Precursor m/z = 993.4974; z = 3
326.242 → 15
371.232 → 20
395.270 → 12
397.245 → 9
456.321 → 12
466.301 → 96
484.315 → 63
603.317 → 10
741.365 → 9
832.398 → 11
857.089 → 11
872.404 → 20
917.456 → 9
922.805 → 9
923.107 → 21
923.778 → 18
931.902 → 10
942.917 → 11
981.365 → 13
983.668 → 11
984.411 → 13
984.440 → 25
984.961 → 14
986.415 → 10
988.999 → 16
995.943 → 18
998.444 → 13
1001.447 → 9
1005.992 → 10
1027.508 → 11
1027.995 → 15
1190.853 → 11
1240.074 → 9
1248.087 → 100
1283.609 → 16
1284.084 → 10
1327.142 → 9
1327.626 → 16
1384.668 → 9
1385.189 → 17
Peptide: VIISAPSADAPM(ox)FVM(ox)GVNHEKYNNTLK, about even
Measured neutral mass: 2977.470 Da
Annotation: 326.242 [b(3)], 395.270 [b(4)-18], 456.321 [a(5)], 466.301 [b(5)-18], 484.315 [b(5)], 1027.508 [y(17)(2+)], 1248.087 [y(22)(2+)], 1283.609 [y(23)(2+)], 1327.142 [y(24)(2+)]

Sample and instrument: The sample comes from Bos taurus. The study examines the gut microbiome of a herd of rewilded cattle foraging on forest plants, grasses and seaweeds, using metagenomics, metaproteomics and plant DNA sequencing. Faecal samples from one collection period were analysed by metaproteomics to see which forages are digested and how microbial functions look. Sample conditions: material: feces; setting: rewilded free-ranging herd, forest and coastal foraging; extract: microbial cell protein, in-gel tryptic digest. The protease used was trypsin. MS/MS acquired on timsTOF Pro.